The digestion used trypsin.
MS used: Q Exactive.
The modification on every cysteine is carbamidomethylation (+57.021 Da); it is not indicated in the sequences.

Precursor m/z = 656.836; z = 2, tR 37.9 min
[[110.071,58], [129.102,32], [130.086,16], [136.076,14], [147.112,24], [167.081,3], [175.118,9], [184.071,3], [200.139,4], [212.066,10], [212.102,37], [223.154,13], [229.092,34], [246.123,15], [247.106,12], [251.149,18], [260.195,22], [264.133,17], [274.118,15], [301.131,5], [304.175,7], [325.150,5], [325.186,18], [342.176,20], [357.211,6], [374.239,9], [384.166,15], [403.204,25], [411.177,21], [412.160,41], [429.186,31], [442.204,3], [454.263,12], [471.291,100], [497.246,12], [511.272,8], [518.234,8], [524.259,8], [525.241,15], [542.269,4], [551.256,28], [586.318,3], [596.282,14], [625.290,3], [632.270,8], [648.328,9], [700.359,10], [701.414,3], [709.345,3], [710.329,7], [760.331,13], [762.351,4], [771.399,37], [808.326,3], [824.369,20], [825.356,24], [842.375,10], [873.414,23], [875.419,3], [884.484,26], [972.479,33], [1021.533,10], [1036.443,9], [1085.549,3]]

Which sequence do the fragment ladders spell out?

Precursor: m/z 656.836; charge: 2+; neutral mass: 1311.657 Da.

y fragments, read from the C-terminus, starting with one water and one proton (19.018):
y1 147.112: +128.094 = K
y2 260.195: +113.083 = L/I
y3 374.239: +114.044 = N
y4 471.291: +97.052 = P
y5 586.318: +115.027 = D
y6 700.359: +114.041 = N
y7 771.399: +71.040 = A
y8 884.484: +113.085 = L/I
y9 1021.533: +137.049 = H
From the last y ion to the intact peptide (MH+): 291.13 = a gap (could be Q + Y, in either order)

For the b series, read from the N-terminus and start from a proton (1.007):
b(n) 429.186: +428.179 = residues not identified by this step
b(n) 542.269: +113.083 = L/I
b(n) 842.375: +300.106 = a gap (could be H + Y, or N + W, in either order)

That gives {291.13}HLANDPNLK; these steps do not settle the rest. Leu and Ile weigh the same, so both are written L.

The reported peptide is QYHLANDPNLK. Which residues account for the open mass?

QY accounts for the 291.13 gap (calc. 291.122).
Calculated mass 1311.657 Da; observed 1311.657 Da.

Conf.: almost certain, 99%
Ions assigned: 471.291 [y(4)], 110.071 [imm(H)], 412.160 [b(3)-NH3], 212.102 [int. PN], 771.399 [y(7)], 129.102 [y(1)-H2O], 429.186 [b(3)], 884.484 [y(8)], 147.112 [y(1)], 825.356 [b(7)-NH3], 260.195 [y(2)], 411.177 [b(3)-H2O], 824.369 [b(7)-H2O], 325.186 [int. PNL], 251.149 [int. HL], 264.133 [a(2)], 130.086 [y(1)-NH3], 525.241 [b(4)-NH3], 274.118 [b(2)-H2O], 136.076 [imm(Y)], 596.282 [b(5)-NH3], 223.154 [int. HL-CO], 454.263 [y(4)-NH3], 1021.533 [y(9)], 842.375 [b(7)], 700.359 [y(6)], 374.239 [y(3)], 1036.443 [b(9)-NH3], 518.234 [b(9)-H2O++], 524.259 [b(4)-H2O], 511.272 [y(9)++], 710.329 [b(6)-NH3], 357.211 [y(3)-NH3], 301.131 [int. YH], 542.269 [b(4)], 586.318 [y(5)], 709.345 [b(6)-H2O]
Likely co-fragmented peptide: NNIVIQNDNNR (2+), giving 175.118 [y(1)], 229.092 [b(2)], 342.176 [b(3)], 403.204 [y(3)], 632.270 [y(5)], 760.331 [y(6)], 873.414 [y(7)], 972.479 [y(8)]